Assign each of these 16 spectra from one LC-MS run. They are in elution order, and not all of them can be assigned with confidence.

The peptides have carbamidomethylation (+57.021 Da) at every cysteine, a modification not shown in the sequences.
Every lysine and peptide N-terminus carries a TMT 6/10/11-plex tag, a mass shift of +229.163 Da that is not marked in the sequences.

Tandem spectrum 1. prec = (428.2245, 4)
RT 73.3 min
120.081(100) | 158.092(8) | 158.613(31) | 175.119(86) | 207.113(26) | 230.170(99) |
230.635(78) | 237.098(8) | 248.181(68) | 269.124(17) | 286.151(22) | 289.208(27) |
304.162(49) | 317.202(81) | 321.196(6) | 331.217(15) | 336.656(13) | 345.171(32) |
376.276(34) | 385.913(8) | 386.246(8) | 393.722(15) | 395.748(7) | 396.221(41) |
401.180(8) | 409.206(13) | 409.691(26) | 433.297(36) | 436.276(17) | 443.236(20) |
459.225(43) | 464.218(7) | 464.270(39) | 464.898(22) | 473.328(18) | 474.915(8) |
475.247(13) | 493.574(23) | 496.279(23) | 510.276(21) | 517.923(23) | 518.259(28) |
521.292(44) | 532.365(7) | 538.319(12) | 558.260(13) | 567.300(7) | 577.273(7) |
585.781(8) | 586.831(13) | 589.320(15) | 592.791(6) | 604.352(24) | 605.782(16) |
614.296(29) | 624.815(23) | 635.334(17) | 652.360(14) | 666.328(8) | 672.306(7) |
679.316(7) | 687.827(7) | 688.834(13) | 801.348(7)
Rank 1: SFGNRVENDRER at M+2
Confidence: 0.99
Fragment matches:
ion	m/z
F immonium	120.081
y1-NH3	158.092
y1	175.119
whole tag	230.170
y3++	230.635
y2-H2O	286.151
a1	289.208
y2	304.162
b1	317.202
y5-NH3++	336.656
y5++	345.171
b5++	396.221
y6-NH3++	401.180
y6++	409.691
a2	436.276
y3-NH3	443.236
y7++	459.225
b2	464.270
b7++	510.276
b3	521.292
y4-NH3	558.260
b8++	567.300
y9-NH3++	585.781
y10-NH3++	614.296
b9++	624.815
b4	635.334
y5-NH3	672.306
y11-NH3++	687.827
y6-NH3	801.348

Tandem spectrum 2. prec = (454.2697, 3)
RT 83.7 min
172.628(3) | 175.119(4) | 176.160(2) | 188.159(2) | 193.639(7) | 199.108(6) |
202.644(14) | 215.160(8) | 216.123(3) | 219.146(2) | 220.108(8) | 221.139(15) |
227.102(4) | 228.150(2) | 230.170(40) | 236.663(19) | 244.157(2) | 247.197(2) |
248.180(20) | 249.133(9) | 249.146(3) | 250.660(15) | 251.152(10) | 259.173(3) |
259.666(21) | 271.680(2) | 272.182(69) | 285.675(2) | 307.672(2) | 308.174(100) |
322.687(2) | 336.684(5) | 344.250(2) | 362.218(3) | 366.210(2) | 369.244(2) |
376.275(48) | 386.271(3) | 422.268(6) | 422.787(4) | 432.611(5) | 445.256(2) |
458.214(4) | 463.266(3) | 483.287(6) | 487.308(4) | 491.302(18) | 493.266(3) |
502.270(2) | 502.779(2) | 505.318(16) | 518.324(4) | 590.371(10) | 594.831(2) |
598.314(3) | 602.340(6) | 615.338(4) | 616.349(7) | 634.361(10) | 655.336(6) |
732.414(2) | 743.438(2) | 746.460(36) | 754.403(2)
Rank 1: RNN[Deamidated]GVVDK
Confidence: 0.98
Fragment matches:
ion	m/z
b1++	193.639
whole tag	230.170
b2++	250.660
b3++	308.174
b4++	336.684
y1	376.275
b1	386.271
b2-NH3	483.287
y2	491.302
b7++	493.266
y3	590.371
b3-NH3	598.314
b3	615.338
b4-NH3	655.336
y5	746.460
b5-NH3	754.403

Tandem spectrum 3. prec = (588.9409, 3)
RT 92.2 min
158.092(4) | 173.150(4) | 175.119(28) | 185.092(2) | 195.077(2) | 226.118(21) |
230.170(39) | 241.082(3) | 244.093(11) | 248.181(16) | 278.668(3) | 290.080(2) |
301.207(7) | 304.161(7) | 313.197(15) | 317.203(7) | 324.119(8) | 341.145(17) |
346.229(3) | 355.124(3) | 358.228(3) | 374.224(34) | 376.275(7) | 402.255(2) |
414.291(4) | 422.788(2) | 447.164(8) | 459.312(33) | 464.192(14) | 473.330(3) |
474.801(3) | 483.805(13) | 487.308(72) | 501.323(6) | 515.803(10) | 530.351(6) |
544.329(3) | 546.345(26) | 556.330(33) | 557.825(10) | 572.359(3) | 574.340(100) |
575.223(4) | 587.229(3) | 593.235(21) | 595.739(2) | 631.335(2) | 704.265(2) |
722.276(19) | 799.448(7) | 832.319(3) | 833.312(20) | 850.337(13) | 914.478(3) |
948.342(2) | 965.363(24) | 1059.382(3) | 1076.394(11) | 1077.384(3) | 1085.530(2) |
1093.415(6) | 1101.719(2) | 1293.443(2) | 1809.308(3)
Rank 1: SGLSPQDQEECER at M+1
Confidence: 0.99
Fragment matches:
ion	m/z
y1-NH3	158.092
y1	175.119
int(SP)	185.092
int(PQ)	226.118
whole tag	230.170
int(QD)	244.093
int(EC)	290.080
y2	304.161
b1	317.203
int(PQD)	341.145
a2	346.229
b2	374.224
y3-NH3	447.164
a3	459.312
y3	464.192
b3	487.308
a4	546.345
b4-H2O	556.330
b4	574.340
y4-H2O	575.223
y9-NH3++	587.229
y4	593.235
y9++	595.739
y5-H2O	704.265
y5	722.276
b6	799.448
y6-H2O	832.319
y6-NH3	833.312
y6	850.337
b7	914.478
y7-NH3	948.342
y7	965.363
y8-NH3	1076.394
y8	1093.415

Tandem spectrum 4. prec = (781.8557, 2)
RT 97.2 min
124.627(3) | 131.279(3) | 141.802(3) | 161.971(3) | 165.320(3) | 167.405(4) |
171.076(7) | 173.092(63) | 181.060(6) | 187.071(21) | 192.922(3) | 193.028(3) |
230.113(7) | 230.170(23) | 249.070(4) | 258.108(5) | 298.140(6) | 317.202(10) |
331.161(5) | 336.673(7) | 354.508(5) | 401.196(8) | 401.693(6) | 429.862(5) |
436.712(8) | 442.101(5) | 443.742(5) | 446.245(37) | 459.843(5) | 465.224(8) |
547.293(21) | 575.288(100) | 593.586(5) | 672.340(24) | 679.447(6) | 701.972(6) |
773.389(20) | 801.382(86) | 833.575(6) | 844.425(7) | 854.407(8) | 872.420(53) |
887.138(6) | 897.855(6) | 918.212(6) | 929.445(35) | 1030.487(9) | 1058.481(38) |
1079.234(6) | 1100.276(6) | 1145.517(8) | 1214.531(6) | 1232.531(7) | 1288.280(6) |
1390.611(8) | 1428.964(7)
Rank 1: SEEPEAGESSTGGP
Confidence: 0.99
Fragment matches:
ion	m/z
y2	173.092
int(GE)	187.071
y3	230.113
whole tag	230.170
int(EAG)	258.108
int(PEA)	298.140
b1	317.202
y4	331.161
b2	446.245
a3	547.293
b3	575.288
b4	672.340
a5	773.389
b5	801.382
a6	844.425
b6-H2O	854.407
b6	872.420
b7	929.445
a8	1030.487
b8	1058.481
b9	1145.517
b10-H2O	1214.531
b12	1390.611

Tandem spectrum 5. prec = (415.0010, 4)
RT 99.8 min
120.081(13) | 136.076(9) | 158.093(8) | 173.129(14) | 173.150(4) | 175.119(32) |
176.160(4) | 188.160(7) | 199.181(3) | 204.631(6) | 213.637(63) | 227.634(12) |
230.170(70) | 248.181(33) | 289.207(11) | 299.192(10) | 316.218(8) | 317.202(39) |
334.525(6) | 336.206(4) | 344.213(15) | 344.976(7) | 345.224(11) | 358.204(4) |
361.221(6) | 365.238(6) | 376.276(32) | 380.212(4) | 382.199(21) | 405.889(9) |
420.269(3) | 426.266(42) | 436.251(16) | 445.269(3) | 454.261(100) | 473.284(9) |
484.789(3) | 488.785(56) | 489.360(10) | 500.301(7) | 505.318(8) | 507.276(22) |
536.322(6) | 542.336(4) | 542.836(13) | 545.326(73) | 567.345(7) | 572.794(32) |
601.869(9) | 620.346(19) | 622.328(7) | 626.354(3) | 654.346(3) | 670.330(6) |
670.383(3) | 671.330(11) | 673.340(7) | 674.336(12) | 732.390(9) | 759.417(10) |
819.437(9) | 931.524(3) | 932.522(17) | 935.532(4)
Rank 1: SHILSIRDEK at M+1
Confidence: 0.99
Fragment matches:
ion	m/z
b2++	227.634
whole tag	230.170
a1	289.207
b1	317.202
y1	376.276
y4-NH3++	380.212
a2	426.266
b2-H2O	436.251
y5++	445.269
b2	454.261
y6++	488.785
y2	505.318
y7-H2O++	536.322
y7++	545.326
b3	567.345
y8++	601.869
y3	620.346
y4-NH3	759.417

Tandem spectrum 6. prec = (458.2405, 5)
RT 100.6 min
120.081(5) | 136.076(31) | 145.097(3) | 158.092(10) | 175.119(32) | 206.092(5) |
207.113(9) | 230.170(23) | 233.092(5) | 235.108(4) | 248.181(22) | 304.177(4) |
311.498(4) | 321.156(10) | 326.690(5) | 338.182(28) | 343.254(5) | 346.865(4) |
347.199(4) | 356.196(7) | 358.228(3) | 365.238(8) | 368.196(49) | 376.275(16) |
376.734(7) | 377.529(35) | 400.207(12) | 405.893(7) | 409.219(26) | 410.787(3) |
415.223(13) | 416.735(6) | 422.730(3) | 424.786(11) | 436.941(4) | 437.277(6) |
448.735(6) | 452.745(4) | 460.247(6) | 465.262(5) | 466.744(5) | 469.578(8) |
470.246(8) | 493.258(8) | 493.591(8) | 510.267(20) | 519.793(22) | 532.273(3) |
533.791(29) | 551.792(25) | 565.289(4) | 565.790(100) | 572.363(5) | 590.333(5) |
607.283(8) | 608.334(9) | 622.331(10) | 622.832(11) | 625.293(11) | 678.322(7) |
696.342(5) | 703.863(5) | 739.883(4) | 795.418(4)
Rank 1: RHEM[Oxidation]PPHIYAIADTAYR at M+1
Confidence: 0.98
Fragment matches:
ion	m/z
Y immonium	136.076
y1-NH3	158.092
y1	175.119
int(YA-CO)	207.113
whole tag	230.170
int(YA)	235.108
y2-NH3	321.156
b3++	326.690
y2	338.182
b7+++	377.529
b4++	400.207
y3	409.219
b8+++	415.223
b5++	448.735
b9+++	469.578
b10+++	493.258
b10+++ isotope	493.591
y4	510.267
b7++	565.790
y5-H2O	607.283
b8++	622.331
b8++ isotope	622.832
y5	625.293
y6-H2O	678.322
b9++	703.863

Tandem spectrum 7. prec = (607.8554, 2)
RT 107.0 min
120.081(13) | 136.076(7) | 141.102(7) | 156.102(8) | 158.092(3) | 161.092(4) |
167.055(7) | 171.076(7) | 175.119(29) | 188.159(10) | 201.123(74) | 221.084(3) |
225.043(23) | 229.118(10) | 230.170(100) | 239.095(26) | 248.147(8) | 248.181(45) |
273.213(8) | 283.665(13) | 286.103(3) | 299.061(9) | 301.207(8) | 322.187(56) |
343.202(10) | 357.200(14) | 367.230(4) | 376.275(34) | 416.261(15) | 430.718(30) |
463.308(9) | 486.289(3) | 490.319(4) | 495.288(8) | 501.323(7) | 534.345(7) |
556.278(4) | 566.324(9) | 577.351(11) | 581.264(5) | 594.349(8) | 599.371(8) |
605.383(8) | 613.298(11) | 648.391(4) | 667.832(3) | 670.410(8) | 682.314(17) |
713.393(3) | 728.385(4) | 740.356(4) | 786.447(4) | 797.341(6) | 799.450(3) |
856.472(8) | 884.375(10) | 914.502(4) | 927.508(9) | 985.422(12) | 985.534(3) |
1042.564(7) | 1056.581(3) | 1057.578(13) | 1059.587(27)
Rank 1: AQGIAQ[Deamidated]GAIR
Confidence: 0.90
Fragment matches:
ion	m/z
y1-NH3	158.092
y1	175.119
whole tag	230.170
a1	273.213
b1	301.207
y4	416.261
b3	486.289
b4	599.371
b5	670.410
y8	786.447
b6	799.450
b7	856.472
y9	914.502
b8	927.508

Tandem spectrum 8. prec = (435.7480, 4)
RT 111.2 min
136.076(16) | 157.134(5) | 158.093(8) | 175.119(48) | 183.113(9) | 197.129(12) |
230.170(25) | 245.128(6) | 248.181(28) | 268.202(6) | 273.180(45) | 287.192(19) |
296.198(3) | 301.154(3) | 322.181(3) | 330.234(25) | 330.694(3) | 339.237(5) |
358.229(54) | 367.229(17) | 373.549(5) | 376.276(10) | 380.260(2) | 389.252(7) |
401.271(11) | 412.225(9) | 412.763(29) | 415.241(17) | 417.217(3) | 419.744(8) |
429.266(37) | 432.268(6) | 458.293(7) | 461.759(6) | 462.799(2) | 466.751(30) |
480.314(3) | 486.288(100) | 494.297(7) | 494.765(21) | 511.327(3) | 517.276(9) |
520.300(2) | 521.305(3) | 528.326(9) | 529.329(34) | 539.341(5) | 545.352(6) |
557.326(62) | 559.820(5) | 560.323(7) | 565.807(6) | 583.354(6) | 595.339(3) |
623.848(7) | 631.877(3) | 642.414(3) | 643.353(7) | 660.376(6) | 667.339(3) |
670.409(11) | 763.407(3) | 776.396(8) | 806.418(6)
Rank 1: GAAGALM[Oxidation]VYDITRR at M+1
Confidence: 0.90
Fragment matches:
ion	m/z
Y immonium	136.076
y1-NH3	158.093
y1	175.119
whole tag	230.170
y4++	273.180
b1	287.192
y5-NH3++	322.181
a2	330.234
y5++	330.694
b2	358.229
a3	401.271
y6++	412.225
y3-NH3	415.241
b3	429.266
y3	432.268
a4	458.293
y7++	461.759
b4	486.288
y4-NH3	528.326
a5	529.329
y4	545.352
b5	557.326
a6	642.414
y5-NH3	643.353
y5	660.376
b6	670.409
y6-NH3	806.418

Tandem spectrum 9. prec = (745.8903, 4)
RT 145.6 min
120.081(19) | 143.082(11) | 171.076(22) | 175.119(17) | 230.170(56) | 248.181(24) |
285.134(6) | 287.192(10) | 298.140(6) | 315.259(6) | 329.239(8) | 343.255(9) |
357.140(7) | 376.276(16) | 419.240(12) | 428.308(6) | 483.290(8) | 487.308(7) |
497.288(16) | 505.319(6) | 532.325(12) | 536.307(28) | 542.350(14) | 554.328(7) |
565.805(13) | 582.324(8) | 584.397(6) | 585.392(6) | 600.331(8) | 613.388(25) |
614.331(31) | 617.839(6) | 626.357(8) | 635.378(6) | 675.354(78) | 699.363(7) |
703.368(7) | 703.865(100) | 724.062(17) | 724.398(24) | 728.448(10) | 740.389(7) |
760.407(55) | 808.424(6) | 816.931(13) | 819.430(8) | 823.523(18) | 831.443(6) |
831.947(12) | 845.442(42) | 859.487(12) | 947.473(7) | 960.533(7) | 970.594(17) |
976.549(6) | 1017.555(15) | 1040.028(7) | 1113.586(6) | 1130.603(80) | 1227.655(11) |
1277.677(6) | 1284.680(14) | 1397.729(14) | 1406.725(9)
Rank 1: GP[Oxidation]PGRP[Oxidation]GLP[Oxidation]GADGLP[Oxidation]GPP[Oxidation]GTM[Oxidation]LMLPFR
Confidence: 0.10
Close rivals: GPP[Oxidation]GRP[Oxidation]GLP[Oxidation]GADGLP[Oxidation]GP[Oxidation]PGTM[Oxidation]LMLPFR [0.10]; GP[Oxidation]PGRP[Oxidation]GLP[Oxidation]GADGLP[Oxidation]GPPGTM[Oxidation]LM[Oxidation]LPFR [0.05]; GP[Oxidation]P[Oxidation]GRPGLP[Oxidation]GADGLP[Oxidation]GP[Oxidation]PGTM[Oxidation]LMLPFR [0.05]; another sequence or form [0.70]
Fragment matches (best match):
ion	m/z
F immonium	120.081
int(P[Oxidation]G-CO)	143.082
int(P[Oxidation]G)	171.076
y1	175.119
whole tag	230.170
b1	287.192
int(P[Oxidation]GAD)	357.140
y3	419.240
b3	497.288
y4	532.325
b4-H2O	536.307
b10++	582.324
b11++	617.839
b12++	675.354
b13++	703.865
b14++	760.407
b15-NH3++	808.424
b15++	816.931
b16++	845.442
y7-CH4SO	859.487
y8-CH4SO	960.533
b8-NH3	976.549
y9-CH4SO	1017.555
y10-CH4SO	1130.603
y11-CH4SO	1227.655
y12-CH4SO	1284.680
y13-CH4SO	1397.729
b13	1406.725

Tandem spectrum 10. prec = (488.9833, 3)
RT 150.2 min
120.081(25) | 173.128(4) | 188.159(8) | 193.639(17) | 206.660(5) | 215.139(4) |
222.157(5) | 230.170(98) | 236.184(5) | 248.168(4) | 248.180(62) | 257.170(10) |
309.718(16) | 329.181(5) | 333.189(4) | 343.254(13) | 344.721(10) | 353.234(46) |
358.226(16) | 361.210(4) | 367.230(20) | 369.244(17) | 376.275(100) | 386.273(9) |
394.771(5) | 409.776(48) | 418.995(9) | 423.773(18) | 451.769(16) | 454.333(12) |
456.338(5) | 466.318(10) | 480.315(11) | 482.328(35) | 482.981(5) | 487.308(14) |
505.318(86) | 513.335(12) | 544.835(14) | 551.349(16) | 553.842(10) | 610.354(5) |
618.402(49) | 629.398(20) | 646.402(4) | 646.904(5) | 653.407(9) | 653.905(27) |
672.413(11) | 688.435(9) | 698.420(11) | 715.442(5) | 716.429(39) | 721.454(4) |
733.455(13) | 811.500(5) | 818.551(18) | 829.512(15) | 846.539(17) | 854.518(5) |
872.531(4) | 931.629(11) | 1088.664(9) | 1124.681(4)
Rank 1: RIFSLLEK at M+1
Confidence: 0.98
Fragment matches:
ion	m/z
F immonium	120.081
b1++	193.639
whole tag	230.170
b4-H2O++	358.226
b4++	367.230
y1	376.275
b1	386.273
b5++	423.773
b6++	480.315
b2-NH3	482.328
y2-H2O	487.308
y2	505.318
b7++	544.835
y3	618.402
b3-NH3	629.398
b4-H2O	715.442
b4-NH3	716.429
b4	733.455
b5-NH3	829.512
b5	846.539
b7	1088.664

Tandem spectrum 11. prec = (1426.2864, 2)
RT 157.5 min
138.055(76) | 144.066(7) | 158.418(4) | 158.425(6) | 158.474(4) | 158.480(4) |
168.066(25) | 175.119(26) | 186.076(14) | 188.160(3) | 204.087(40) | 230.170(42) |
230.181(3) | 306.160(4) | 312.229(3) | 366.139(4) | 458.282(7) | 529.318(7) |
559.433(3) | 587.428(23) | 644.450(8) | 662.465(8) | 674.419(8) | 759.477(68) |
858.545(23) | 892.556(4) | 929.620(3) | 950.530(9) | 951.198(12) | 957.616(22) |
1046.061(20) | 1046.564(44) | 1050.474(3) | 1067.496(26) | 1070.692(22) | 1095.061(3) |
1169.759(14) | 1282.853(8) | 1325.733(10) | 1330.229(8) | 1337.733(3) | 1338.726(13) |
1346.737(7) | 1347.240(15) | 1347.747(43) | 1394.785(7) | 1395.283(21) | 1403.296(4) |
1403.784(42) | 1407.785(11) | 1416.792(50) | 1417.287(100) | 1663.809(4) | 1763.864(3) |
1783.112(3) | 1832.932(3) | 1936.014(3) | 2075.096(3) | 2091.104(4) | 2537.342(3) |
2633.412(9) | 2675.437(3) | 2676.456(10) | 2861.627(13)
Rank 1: KGDVVIVLTGWRPGSGFTNTMR at M+2
Confidence: 0.80
Close rivals: KGDVVIVLTGWRPGSGFTN[Deamidated]TMR at M+1 [0.10]
Fragment matches (best match):
ion	m/z
y1	175.119
whole tag	230.170
y2	306.160
int(VVI)	312.229
a1	559.433
b1	587.428
b2	644.450
b3	759.477
b4	858.545
a5	929.620
b5	957.616
y19++	1046.061
y19++ isotope	1046.564
y10-NH3	1050.474
y10	1067.496
b6	1070.692
y20-NH3++	1095.061
b7	1169.759
b8	1282.853
precursor-NH3++	1416.792
precursor-NH3++ isotope	1417.287
y15-NH3	1663.809
b12	1783.112
y19	2091.104

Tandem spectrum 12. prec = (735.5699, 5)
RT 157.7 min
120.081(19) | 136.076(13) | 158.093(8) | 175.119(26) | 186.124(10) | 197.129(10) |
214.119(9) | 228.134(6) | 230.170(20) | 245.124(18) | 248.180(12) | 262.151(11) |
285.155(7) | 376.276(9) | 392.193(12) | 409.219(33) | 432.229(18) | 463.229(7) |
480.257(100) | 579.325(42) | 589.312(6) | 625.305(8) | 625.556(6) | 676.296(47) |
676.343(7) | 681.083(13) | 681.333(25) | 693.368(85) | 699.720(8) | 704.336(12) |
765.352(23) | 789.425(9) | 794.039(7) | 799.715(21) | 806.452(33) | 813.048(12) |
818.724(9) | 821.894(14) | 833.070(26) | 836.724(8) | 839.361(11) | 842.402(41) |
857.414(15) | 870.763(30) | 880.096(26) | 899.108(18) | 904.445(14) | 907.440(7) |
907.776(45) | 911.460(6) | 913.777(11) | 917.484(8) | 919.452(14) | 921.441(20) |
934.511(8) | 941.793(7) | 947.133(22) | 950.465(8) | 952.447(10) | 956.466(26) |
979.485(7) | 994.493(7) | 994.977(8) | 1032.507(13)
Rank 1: SDEDYLYREELAQFHRDGALTQLNVAFSR at M+1
Confidence: 0.99
Fragment matches:
ion	m/z
F immonium	120.081
Y immonium	136.076
y1-NH3	158.093
y1	175.119
int(NV-CO)	186.124
int(NV)	214.119
int(LN)	228.134
whole tag	230.170
y2-NH3	245.124
y2	262.151
int(NVA)	285.155
y3-NH3	392.193
y3	409.219
b2	432.229
y4-NH3	463.229
y4	480.257
y5	579.325
b4	676.296
y6-NH3	676.343
y6	693.368
b10++	765.352
y7-NH3	789.425
b17+++	799.715
y7	806.452
b18+++	818.724
b11++	821.894
b5	839.361
b19+++	842.402
b12++	857.414
b20+++	880.096
b21+++	913.777
y8-NH3	917.484
b13++	921.441
y8	934.511
b6	952.447
b22+++	956.466
b14++	994.977

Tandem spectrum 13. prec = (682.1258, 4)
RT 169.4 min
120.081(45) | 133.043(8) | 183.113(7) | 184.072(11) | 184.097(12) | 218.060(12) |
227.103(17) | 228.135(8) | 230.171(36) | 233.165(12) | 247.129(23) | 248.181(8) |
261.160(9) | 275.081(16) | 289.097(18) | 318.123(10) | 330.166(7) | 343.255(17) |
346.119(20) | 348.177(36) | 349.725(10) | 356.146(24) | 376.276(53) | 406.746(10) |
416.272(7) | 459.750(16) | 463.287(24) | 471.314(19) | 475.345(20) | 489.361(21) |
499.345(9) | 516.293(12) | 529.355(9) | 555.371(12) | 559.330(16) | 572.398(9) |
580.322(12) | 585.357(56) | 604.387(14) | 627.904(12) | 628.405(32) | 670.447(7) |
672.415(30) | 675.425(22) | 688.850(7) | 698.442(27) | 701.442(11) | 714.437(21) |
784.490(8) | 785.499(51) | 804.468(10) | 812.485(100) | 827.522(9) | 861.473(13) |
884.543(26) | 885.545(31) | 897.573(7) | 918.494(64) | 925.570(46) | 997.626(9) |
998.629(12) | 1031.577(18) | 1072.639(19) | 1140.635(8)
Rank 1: LQNLNIFLVGCGAIGCEM[Oxidation]LK at M+1
Confidence: 0.90
Fragment matches:
ion	m/z
F immonium	120.081
C(cam) immonium	133.043
whole tag	230.171
int(GCG)	275.081
int(CGA)	289.097
b1	343.255
int(GCGA)	346.119
y1	376.276
b2	471.314
y2	489.361
y3-CH4SO	572.398
b3	585.357
a4	670.447
b4	698.442
y4-CH4SO	701.442
a5	784.490
a5 isotope	785.499
b5	812.485
y5-CH4SO	861.473
a6	897.573
y6-CH4SO	918.494
b6	925.570
y7-CH4SO	1031.577
b7	1072.639

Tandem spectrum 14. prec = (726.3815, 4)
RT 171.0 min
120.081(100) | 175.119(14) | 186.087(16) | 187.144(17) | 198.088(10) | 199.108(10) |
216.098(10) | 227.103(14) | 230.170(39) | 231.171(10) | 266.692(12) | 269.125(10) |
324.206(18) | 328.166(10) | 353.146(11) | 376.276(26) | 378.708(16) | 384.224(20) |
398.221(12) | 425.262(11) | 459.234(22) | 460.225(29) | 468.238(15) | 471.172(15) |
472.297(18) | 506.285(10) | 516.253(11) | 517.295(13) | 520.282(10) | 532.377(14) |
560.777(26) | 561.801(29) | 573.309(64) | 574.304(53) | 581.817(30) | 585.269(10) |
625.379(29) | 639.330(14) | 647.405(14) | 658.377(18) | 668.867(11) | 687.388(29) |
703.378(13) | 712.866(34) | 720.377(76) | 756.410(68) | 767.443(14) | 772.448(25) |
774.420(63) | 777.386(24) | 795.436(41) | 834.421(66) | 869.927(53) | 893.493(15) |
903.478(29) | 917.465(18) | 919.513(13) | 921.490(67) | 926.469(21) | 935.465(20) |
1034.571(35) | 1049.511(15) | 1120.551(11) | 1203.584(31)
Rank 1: LEWHPFTLTSAPEEDFFSIHIR at M+1
Confidence: 0.85
Close rivals: another sequence or form [0.15]
Fragment matches:
ion	m/z
F immonium	120.081
y1	175.119
whole tag	230.170
b4++	398.221
y3	425.262
int(PEED)	471.172
b2	472.297
b6++	520.282
b7-H2O++	561.801
y5	625.379
b3	658.377
b9-H2O++	668.867
a4	767.443
y6	772.448
b4	795.436
y7	919.513

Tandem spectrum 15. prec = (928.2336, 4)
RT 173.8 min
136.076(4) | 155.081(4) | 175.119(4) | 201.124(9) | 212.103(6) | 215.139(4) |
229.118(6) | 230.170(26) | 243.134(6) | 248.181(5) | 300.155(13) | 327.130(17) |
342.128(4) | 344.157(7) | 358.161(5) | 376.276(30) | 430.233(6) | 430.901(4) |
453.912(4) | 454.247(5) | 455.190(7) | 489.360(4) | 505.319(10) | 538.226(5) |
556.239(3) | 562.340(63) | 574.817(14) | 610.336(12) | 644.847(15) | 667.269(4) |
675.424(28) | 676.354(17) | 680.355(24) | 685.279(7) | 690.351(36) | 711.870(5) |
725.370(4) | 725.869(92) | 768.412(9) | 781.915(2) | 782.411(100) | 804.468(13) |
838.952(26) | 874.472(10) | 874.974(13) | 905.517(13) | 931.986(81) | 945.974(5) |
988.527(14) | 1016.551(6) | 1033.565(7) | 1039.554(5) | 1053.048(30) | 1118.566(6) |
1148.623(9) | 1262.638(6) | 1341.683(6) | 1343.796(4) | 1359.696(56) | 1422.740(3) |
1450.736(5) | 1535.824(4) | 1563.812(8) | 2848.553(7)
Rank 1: RYQQTLEACALLADLEMLPGGDQTEIGEK at M+2
Confidence: 0.99
Fragment matches:
ion	m/z
Y immonium	136.076
int(PG)	155.081
int(DL-CO)	201.124
int(PGG)	212.103
int(TL)	215.139
int(DL)	229.118
whole tag	230.170
int(LE)	243.134
int(LAD)	300.155
int(PGGD)	327.130
int(DLE)	358.161
y1	376.276
int(PGGDQ)	455.190
y2	505.319
int(PGGDQT)	556.239
y3	562.340
b7++	574.817
b8++	610.336
y4	675.424
y11++	680.355
b9++	690.351
b10++	725.869
b11++	782.411
y5	804.468
b12++	838.952
b13++	874.472
b13++ isotope	874.974
y6	905.517
b14++	931.986
b15++	988.527
y7-NH3	1016.551
y7	1033.565
b16++	1053.048
b17++	1118.566
b7	1148.623
y10	1262.638
y11-H2O	1341.683
y11	1359.696
a10	1422.740
b10	1450.736
a11	1535.824
b11	1563.812

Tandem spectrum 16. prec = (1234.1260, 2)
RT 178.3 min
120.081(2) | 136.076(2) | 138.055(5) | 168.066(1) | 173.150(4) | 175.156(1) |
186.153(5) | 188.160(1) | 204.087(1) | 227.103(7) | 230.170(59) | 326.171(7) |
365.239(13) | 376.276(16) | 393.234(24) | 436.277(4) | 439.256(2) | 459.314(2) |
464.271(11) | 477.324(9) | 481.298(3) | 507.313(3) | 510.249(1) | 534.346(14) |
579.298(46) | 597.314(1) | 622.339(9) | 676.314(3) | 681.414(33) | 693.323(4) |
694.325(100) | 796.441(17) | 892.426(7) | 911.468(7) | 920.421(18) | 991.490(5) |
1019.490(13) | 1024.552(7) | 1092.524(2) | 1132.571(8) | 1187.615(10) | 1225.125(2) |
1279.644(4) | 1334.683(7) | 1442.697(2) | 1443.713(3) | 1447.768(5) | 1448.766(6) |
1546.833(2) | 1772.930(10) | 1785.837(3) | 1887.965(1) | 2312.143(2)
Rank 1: YADDPEVLFYLDDFGTK at M+1
Confidence: 0.99
Fragment matches:
ion	m/z
F immonium	120.081
Y immonium	136.076
int(PE)	227.103
whole tag	230.170
int(PEV)	326.171
a1	365.239
y1	376.276
b1	393.234
a2	436.277
int(PEVL)	439.256
y2-H2O	459.314
b2	464.271
y2	477.324
y3	534.346
b3	579.298
b4-H2O	676.314
y4	681.414
b4	694.325
y5	796.441
a6	892.426
y6	911.468
b6	920.421
a7	991.490
b7	1019.490
y7	1024.552
b8	1132.571
y8	1187.615
precursor-NH3++	1225.125
b9	1279.644
y9	1334.683
b10	1442.697
y10	1447.768
y10 isotope	1448.766
y11	1546.833
y13	1772.930
b13	1785.837
y14	1887.965

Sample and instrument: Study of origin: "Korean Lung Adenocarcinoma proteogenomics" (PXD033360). The specimen is from Homo sapiens. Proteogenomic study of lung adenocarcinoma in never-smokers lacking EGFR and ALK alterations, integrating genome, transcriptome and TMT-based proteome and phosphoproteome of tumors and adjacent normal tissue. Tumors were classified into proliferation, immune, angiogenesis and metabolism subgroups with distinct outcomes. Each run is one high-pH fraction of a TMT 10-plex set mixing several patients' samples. Sample conditions: material: lung tissue; clinical group: never-smoker lung adenocarcinoma without EGFR or ALK alteration; extract: tryptic peptides, high-pH reversed-phase fraction, global proteome; fraction: 7. Proteins were proteolysed with trypsin. Fragmentation: HCD; instrument: Q Exactive.